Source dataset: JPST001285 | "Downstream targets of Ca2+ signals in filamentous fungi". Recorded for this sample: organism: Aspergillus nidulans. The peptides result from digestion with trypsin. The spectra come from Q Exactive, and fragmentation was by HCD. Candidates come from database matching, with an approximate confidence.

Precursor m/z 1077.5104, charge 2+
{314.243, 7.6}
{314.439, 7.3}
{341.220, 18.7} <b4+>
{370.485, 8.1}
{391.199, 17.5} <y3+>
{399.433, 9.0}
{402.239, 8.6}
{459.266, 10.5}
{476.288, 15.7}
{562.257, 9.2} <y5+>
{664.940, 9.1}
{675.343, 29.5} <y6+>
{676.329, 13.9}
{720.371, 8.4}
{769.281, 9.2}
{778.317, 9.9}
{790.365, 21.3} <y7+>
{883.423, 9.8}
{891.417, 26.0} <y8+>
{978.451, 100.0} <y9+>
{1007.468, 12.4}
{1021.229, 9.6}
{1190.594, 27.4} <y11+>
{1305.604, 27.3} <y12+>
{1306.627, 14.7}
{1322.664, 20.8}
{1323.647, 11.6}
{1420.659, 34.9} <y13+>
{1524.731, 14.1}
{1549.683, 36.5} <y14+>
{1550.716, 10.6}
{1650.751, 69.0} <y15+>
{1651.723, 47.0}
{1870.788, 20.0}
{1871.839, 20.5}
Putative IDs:
1. GILGYTEDDIVSTDLNGDTR (99%)
Molecular formula: C90H144N24O37
Theoretical neutral mass: 2153.0124 Da
Precursor mass error: -2.9 ppm
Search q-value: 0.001